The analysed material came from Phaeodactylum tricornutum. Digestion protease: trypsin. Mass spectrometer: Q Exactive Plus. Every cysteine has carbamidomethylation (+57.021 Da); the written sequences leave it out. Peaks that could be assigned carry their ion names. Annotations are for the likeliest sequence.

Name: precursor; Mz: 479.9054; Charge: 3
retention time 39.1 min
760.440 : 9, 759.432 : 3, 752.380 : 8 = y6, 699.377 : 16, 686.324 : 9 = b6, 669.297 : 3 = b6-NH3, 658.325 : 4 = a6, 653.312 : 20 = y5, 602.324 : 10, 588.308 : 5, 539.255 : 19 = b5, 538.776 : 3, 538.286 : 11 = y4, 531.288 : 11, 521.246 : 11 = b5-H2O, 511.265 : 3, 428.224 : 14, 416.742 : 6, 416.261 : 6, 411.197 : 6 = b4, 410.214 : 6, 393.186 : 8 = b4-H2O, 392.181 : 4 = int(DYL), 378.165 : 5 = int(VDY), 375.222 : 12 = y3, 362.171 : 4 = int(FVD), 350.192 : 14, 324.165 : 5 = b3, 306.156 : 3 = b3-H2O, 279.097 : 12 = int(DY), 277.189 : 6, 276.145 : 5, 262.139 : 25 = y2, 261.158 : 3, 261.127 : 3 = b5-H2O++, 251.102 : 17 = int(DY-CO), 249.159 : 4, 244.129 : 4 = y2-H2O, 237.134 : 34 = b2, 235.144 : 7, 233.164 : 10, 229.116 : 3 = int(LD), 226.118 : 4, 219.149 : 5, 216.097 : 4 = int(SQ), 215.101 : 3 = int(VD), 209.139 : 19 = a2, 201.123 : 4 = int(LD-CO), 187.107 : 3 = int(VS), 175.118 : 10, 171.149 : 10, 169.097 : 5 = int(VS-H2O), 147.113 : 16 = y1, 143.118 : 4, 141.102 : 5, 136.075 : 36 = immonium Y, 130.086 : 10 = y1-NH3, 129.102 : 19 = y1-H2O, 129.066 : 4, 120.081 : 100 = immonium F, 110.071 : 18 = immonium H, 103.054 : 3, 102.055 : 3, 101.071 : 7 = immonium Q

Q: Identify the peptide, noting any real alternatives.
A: HVSSQFVDYLDK
Conf.: 99%
Other possibilities: none in contention
Probable co-eluting peptide: LFPADAVAR, charge 2, m/z 480.27; its peaks: 175.12 [y1] | 261.16 [b2] | 416.26 [y4] | 531.29 [y5] | 602.32 [y6] | 699.38 [y7]